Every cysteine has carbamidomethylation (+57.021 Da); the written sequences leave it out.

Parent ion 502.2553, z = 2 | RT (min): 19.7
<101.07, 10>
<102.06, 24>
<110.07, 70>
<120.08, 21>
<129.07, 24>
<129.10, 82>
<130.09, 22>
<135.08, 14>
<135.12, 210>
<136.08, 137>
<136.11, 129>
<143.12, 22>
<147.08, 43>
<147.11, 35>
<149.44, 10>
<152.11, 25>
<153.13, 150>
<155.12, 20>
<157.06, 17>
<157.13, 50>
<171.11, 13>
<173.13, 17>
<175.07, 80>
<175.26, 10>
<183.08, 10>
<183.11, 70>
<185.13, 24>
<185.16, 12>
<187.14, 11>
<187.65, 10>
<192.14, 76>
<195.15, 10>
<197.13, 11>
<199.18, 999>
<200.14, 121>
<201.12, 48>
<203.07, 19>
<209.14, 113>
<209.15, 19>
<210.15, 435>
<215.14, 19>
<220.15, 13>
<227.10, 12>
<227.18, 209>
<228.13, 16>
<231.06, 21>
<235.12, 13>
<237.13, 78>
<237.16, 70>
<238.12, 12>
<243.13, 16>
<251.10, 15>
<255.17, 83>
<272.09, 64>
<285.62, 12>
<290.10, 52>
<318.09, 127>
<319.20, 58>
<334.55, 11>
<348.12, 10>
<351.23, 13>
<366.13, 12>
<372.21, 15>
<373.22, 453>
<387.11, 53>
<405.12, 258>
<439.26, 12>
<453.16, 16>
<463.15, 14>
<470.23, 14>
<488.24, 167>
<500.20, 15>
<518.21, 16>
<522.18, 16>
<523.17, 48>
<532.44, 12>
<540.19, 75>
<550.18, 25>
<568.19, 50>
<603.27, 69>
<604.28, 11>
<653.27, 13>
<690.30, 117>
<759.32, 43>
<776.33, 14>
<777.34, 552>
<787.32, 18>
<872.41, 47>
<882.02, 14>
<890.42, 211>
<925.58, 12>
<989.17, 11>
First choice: ILSSDDYGK(+6.02)
Chance of being right: 99%
Modified residues: a heavy SILAC label on K9
Formula: C37[13C]6H68N10O17
Mass error: -0.5 ppm
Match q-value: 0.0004
Protein match: Spectrin beta chain, non-erythrocytic 1 (Sptbn1, Q62261)
Location: 660-668
Measured neutral mass: 1002.496 Da
Order taken from the database: none
Peak identities:
y1-H2O: 135.12
Y immonium: 136.08
y1-NH3: 136.11
internal SS-CO: 147.08
y1: 153.13
internal SS-H2O: 157.06
internal LS-CO: 173.13
internal SS: 175.07
internal LS-H2O: 183.11
y2-H2O: 192.14
a2: 199.18
internal LS: 201.12
internal SD: 203.07
y2: 210.15
b2: 227.18
internal DD: 231.06
internal SSD-H2O: 272.09
internal SSD: 290.10
internal SDD: 318.09
y3: 373.22
internal SSDD: 405.12
y4-H2O: 470.23
y4: 488.24
y5: 603.27
y6: 690.30
y7-H2O: 759.32
y7: 777.34
y8-H2O: 872.41
y8: 890.42

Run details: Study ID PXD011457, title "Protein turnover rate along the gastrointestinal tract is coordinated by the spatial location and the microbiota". The sample was prepared from Mus musculus. Recorded for this sample: treatment: germ-free. The protease used was trypsin. These are HCD spectra.